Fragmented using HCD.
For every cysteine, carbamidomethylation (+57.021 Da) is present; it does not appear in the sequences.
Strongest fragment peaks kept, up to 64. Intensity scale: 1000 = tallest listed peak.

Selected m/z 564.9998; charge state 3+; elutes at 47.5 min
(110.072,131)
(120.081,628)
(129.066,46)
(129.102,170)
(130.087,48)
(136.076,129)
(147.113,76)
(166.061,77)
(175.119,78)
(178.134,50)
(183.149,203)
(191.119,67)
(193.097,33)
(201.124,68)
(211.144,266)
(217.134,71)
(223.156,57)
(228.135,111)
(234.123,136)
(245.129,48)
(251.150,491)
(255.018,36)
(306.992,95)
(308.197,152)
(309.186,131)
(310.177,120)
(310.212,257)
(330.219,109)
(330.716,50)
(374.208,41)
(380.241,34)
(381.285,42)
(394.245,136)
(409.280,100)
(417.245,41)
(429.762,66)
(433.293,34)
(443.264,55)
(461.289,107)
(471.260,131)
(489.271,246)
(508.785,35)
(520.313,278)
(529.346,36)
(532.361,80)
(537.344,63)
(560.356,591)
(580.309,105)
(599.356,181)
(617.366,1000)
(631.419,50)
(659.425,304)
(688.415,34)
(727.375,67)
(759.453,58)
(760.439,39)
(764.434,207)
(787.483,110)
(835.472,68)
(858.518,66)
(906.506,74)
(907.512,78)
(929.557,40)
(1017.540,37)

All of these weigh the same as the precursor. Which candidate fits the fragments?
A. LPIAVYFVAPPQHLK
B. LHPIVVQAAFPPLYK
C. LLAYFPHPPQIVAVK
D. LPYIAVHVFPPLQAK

B
How many b and y ions match? 2 for A, 18 for B, 1 for C and 3 for D.

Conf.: 0.99
Annotation: immonium H (110.072), immonium F (120.081), y1-H2O (129.102), y1-NH3 (130.087), immonium Y (136.076), y1 (147.113), PI-CO internal (183.149), PI internal (211.144), FP-CO internal (217.134), a2 (223.156), VQ internal (228.135), FP internal (245.129), b2 (251.150), PPL internal (308.197), y5²⁺ (309.186), y2 (310.177), PIV internal (310.212), b6²⁺ (330.219), y6-NH3²⁺ (374.208), b7²⁺ (394.245), PIVV internal (409.280), b8²⁺ (429.762), a4 (433.293), b4 (461.289), PPLY internal (471.260), y4 (520.313), a5 (532.361), PIVVQ internal (537.344), b5 (560.356), y5 (617.366), b6 (659.425), y6 (764.434), b7 (787.483), y7 (835.472), b8 (858.518), y8 (906.506), y8 isotope (907.512), b9 (929.557), y9-NH3 (1017.540)